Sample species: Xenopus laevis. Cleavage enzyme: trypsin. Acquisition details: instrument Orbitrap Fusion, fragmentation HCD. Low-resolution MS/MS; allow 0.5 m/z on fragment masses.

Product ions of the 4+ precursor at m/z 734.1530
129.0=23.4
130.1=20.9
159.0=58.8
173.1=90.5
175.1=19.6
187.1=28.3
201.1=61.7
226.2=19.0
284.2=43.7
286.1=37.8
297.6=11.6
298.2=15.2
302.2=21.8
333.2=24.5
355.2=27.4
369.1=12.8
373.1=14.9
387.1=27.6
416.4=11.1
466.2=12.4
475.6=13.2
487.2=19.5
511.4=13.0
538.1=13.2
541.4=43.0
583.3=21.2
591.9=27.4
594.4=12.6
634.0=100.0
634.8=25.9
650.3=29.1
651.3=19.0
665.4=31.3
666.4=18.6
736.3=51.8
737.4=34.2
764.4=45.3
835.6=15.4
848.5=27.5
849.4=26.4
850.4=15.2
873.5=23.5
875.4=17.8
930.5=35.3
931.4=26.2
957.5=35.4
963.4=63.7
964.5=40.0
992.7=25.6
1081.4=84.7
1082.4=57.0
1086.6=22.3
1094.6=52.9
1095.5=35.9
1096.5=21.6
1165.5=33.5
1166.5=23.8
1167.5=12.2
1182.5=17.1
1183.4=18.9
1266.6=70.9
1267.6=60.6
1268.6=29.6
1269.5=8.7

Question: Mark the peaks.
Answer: 284.2 y(2) +HK; 736.3 y(6); 538.1 y(9) 2+ +PKL; 835.6 y(15) 2+; 992.7 y(18) 2+ +AGW; 466.2 b(4); 594.4 b(5) +Q; 297.6 b(5) 2+; 665.4 b(6) +A; 333.2 b(6) 2+; 764.4 b(7) +V; 511.4 b(9) 2+ +WA; 873.5 b(16) 2+; 930.5 b(17) 2+ +N; 129.0 a(1) or y(1)-H2O; 159.0 Imm-W

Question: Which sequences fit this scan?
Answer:
1. RIPVQAVWAGWGHASENPKLPELLHK (99%)

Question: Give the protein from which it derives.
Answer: acetyl-CoA carboxylase (acaca.S, A0A1L8H7I7), residues 199 to 224; number of other genes with the same peptide: 2.

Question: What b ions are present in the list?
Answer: b4, b5, b6, b7, b9, b16 and b17.

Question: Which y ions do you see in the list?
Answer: y2, y6, y9, y15 and y18.

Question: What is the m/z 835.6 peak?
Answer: The ion y(15) 2+ accounts for m/z 835.6: the last 15 residues (GHASENPKLPELLHK), charge 2+.